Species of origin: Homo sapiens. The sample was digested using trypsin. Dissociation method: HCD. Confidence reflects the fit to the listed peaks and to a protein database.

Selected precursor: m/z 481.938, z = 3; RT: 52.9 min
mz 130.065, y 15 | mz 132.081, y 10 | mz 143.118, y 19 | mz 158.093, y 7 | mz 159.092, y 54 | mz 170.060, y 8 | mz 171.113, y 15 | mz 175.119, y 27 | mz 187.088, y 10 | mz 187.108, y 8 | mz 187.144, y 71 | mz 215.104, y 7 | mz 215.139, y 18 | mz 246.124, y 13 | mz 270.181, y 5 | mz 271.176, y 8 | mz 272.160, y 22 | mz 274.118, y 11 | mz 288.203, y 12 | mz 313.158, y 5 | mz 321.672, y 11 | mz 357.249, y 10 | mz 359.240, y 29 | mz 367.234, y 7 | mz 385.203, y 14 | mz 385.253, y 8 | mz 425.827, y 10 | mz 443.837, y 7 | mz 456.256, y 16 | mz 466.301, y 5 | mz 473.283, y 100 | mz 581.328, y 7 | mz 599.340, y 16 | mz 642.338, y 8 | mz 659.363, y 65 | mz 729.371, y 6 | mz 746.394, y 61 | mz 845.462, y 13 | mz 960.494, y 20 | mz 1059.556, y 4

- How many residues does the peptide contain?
  The peptide has 13 residues.

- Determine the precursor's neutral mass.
  M = (m/z − 1.00728) × 3 = 1442.792 Da.

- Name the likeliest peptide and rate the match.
  TLGLVDVSWNAIR (confidence 99%)

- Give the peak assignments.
  143.118 [int(LG-CO)], 158.093 [y1-NH3], 159.092 [Imm-W], 171.113 [int(LG)], 175.119 [y1], 187.108 [int(VS)], 187.144 [a2], 215.104 [int(VD)], 215.139 [b2], 246.124 [int(SW-CO)], 270.181 [int(GLV)], 271.176 [y2-NH3], 272.160 [b3], 274.118 [int(SW)], 288.203 [y2], 321.672 [y5-NH3 2+], 359.240 [y3], 367.234 [b4-H2O], 456.256 [y4-NH3], 466.301 [b5-H2O], 473.283 [y4], 581.328 [b6-H2O], 599.340 [b6], 642.338 [y5-NH3], 659.363 [y5], 729.371 [y6-NH3], 746.394 [y6], 845.462 [y7], 960.494 [y8], 1059.556 [y9]

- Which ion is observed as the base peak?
  mz=473.283; ion=y4; description=the last 4 residues (NAIR), charge 1+